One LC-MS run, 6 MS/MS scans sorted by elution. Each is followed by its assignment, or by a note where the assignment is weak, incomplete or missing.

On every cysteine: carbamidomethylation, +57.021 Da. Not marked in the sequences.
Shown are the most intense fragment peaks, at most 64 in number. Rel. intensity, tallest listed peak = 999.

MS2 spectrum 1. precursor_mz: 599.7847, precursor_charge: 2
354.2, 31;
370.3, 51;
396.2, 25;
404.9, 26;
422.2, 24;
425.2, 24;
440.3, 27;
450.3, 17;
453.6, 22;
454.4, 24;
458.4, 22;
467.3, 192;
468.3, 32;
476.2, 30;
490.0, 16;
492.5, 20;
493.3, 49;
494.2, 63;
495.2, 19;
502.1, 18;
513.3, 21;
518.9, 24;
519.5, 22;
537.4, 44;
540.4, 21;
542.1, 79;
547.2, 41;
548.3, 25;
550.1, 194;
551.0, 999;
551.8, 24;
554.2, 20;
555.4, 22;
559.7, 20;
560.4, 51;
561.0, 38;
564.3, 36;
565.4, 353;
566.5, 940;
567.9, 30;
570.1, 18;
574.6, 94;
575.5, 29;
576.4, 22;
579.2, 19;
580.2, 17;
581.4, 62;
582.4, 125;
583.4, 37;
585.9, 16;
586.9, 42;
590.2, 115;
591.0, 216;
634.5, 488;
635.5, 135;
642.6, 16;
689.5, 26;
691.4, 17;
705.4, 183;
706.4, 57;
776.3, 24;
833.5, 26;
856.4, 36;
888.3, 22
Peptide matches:
- S[Phospho]PTQAPPPPAR, probability 0.65
- SPT[Phospho]QAPPPPAR, probability 0.30
Positional isomers that this scan does not fully resolve.
Protein match: Sorbin and SH3 domain containing 2 (Sorbs2, D3Z0N2); Species: Mus musculus; Neutral mass: 1197.555 Da
Assigned peaks for the leading candidate: 440.3 -> y(4) | 537.4 -> y(5) | 634.5 -> y(6) | 705.4 -> y(7) | 833.5 -> y(8) | 494.2 -> b(4) | 565.4 -> b(5) | 856.4 -> b(8) | 396.2 -> b(4)-H3PO4 | 476.2 -> b(4)-H2O | 467.3 -> b(5)-H3PO4 | 547.2 -> b(5)-H2O | 564.3 -> b(6)-H3PO4 | 551.0 -> precursor-H3PO4 2+ | 591.0 -> precursor-H2O 2+ | 468.3 -> b(5)-H3PO4 isotope | 495.2 -> b(4) isotope | 635.5 -> y(6) isotope | 706.4 -> y(7) isotope

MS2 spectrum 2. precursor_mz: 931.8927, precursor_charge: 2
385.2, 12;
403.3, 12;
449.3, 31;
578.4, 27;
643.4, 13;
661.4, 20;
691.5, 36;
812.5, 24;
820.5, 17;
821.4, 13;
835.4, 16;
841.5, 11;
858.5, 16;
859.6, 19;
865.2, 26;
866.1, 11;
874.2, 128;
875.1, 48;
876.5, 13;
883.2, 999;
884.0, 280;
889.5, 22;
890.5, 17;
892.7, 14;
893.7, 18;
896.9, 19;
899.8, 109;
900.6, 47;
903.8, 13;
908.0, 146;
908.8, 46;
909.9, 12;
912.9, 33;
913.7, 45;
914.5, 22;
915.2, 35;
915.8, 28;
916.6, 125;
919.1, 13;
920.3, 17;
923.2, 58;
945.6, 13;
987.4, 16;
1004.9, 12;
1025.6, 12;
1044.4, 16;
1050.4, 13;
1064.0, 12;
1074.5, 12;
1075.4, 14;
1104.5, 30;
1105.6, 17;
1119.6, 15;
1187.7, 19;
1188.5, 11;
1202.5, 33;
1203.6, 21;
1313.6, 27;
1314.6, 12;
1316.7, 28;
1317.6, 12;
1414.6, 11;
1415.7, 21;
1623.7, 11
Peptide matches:
- [Gln->pyro-Glu]-QKYEESQS[Phospho]ELESSQK, probability 0.95
- [Gln->pyro-Glu]-QKYEES[Phospho]QSELESSQK, probability 0.05
Positional isomers that this scan does not fully resolve.
Modifications: cyclisation to pyroglutamate on the N-terminus and phosphorylation on S8; Monoisotopic mass: 1861.7619 Da; Neutral mass: 1861.771 Da; Residues the ladder does not order: Q1-K2, Y3-E5, S6-E9, S12-K15
Assigned peaks for the leading candidate: 449.3 -> y(4) | 578.4 -> y(5) | 691.5 -> y(6) | 1202.5 -> y(10) | 812.5 -> y(13) 2+ | 661.4 -> b(5) | 889.5 -> y(8)-H3PO4 | 1104.5 -> y(10)-H3PO4 | 1313.6 -> y(11)-H2O | 1074.5 -> b(9)-H3PO4 | 1187.7 -> b(10)-H3PO4 | 1316.7 -> b(11)-H3PO4 | 883.2 -> precursor-H3PO4 2+ | 1105.6 -> y(10)-H3PO4 isotope | 1188.5 -> b(10)-H3PO4 isotope | 1203.6 -> y(10) isotope | 1317.6 -> b(11)-H3PO4 isotope

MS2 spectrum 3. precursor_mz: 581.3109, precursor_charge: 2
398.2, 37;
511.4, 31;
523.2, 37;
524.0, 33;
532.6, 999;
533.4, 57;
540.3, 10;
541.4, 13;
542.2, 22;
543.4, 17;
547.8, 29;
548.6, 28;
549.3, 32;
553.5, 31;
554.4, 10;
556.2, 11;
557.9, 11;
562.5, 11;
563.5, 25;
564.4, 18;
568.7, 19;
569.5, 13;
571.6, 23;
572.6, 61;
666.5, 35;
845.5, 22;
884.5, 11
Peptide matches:
- RS[Phospho]ATLPLPAR, probability 0.35
- RSAT[Phospho]LPLPAR, probability 0.25
Positional isomers that this scan does not fully resolve.
Neutral mass: 1160.607 Da
Assigned peaks for the leading candidate: 553.5 -> y(5) | 666.5 -> y(6) | 398.2 -> b(4)-H3PO4 | 511.4 -> b(5)-H3PO4 | 532.6 -> precursor-H3PO4 2+ | 554.4 -> y(5) isotope

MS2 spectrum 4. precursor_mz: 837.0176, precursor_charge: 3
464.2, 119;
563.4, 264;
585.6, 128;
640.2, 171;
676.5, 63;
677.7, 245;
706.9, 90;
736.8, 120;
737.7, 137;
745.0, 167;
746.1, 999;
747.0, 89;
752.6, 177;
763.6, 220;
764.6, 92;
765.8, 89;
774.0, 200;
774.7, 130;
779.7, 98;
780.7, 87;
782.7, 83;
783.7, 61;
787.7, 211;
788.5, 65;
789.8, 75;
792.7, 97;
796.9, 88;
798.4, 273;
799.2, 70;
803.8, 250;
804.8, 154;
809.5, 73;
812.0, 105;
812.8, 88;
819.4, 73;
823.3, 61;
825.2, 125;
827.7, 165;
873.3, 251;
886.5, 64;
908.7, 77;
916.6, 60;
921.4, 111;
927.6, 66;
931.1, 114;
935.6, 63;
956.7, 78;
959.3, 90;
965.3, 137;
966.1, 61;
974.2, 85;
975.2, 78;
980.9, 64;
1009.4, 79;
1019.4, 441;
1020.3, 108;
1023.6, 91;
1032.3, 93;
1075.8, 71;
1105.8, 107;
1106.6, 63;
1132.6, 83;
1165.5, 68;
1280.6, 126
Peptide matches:
- ASSS[Phospho]RSS[Phospho]PVPIDDDTASIVSSDR, probability 0.20
- AS[Phospho]SSRSS[Phospho]PVPIDDDTASIVSSDR, probability 0.15
- ASSSRS[Phospho]S[Phospho]PVPIDDDTASIVSSDR, probability 0.15
- ASS[Phospho]SRSS[Phospho]PVPIDDDTASIVSSDR, probability 0.10
Positional isomers that this scan does not fully resolve.
Neutral mass: 2508.031 Da
Assigned peaks for the leading candidate: 464.2 -> y(4) | 563.4 -> y(5) | 676.5 -> y(6) | 763.6 -> y(7) | 935.6 -> y(9) | 1165.5 -> y(11) | 1280.6 -> y(12) | 746.1 -> y(14) 2+ | 927.6 -> y(17) 2+ | 1132.6 -> y(20) 2+ | 823.3 -> b(7) | 1019.4 -> b(9) | 787.7 -> b(14) 2+ | 974.2 -> b(18) 2+ | 1023.6 -> b(19) 2+ | 921.4 -> b(9)-H3PO4 | 789.8 -> b(15)-H3PO4 2+ | 764.6 -> y(7) isotope | 1020.3 -> b(9) isotope

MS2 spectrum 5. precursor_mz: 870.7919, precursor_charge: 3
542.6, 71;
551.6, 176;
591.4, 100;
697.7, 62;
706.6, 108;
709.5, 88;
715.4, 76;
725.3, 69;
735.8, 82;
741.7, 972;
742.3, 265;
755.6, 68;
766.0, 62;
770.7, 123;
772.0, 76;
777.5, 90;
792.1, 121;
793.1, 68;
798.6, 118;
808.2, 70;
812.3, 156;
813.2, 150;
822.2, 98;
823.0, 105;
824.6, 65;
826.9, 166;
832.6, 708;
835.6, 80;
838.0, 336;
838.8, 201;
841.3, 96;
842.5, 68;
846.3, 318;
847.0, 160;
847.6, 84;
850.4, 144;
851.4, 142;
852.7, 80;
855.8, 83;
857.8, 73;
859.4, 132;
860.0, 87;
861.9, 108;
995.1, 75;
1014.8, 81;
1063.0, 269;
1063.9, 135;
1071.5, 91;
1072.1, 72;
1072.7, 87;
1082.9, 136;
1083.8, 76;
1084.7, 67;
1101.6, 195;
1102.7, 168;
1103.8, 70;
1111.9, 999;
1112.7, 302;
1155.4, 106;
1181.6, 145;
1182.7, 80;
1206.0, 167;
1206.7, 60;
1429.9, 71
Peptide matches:
- AETSPPPVAAKPVALPGSQGTS[Phospho]LNLK, probability 0.65
- AETSPPPVAAKPVALPGSQGT[Phospho]SLNLK, probability 0.20
Positional isomers that this scan does not fully resolve.
Protein match: Cordon-bleu protein-like 1 (Cobll1, Q3UMF0); Species: Mus musculus; Neutral mass: 2609.354 Da
Assigned peaks for the leading candidate: 812.3 -> y(7) | 1181.6 -> y(11) | 591.4 -> y(11) 2+ | 1014.8 -> y(20) 2+ | 1111.9 -> y(22) 2+ | 741.7 -> y(22) 3+ | 1155.4 -> y(23) 2+ | 770.7 -> y(23) 3+ | 1206.0 -> y(24) 2+ | 850.4 -> b(9) | 1429.9 -> b(15) | 715.4 -> b(15) 2+ | 706.6 -> b(15)-H2O 2+ | 838.0 -> precursor-H3PO4 3+ | 1182.7 -> y(11) isotope

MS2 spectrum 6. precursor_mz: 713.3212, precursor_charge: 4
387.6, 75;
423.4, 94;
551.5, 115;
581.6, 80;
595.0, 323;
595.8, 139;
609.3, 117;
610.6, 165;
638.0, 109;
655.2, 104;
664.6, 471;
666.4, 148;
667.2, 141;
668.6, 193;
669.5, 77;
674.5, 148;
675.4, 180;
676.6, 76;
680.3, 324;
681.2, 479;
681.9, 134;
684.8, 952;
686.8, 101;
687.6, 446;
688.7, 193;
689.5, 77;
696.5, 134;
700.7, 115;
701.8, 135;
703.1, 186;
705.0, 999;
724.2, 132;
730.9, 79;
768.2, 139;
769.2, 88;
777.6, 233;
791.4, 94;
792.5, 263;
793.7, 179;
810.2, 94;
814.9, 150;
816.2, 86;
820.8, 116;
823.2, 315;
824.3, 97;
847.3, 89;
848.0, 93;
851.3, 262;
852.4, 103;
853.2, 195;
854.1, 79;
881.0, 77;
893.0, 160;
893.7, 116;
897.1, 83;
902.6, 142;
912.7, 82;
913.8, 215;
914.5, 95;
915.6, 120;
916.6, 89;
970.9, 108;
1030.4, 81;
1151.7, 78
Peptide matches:
- KRIEGGS[Phospho]S[Phospho]NVFSMFEQTQIQEFK, probability 0.55
- KRIEGGSS[Phospho]NVFS[Phospho]MFEQTQIQEFK, probability 0.20
- KRIEGGS[Phospho]SNVFS[Phospho]MFEQTQIQEFK, probability 0.15
Positional isomers that this scan does not fully resolve.
Neutral mass: 2849.256 Da
Assigned peaks for the leading candidate: 423.4 -> y(3) | 664.6 -> y(5) | 792.5 -> y(6) | 595.0 -> b(10) 2+ | 668.6 -> b(11) 2+ | 915.6 -> b(15) 2+ | 791.4 -> b(7)-NH3

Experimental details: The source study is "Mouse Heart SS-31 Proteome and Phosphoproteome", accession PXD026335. Biological source: Mus musculus. Hearts ground in liquid nitrogen, lysed in 8 M urea, reduced, alkylated and trypsin-digested, then desalted on tC18. Phosphopeptides enriched by Fe-IMAC; nanoLC C18 90 min gradient on an Orbitrap Velos, top-20 CID data-dependent acquisition. Sample details: material: heart; extract: phosphopeptide enrichment (Fe-IMAC); method: LTQ Orbitrap Velos, CID ion trap MS/MS. The enzyme used for digestion was trypsin. Fragmentation technique: CID. Fragment m/z values are accurate only to about 0.5.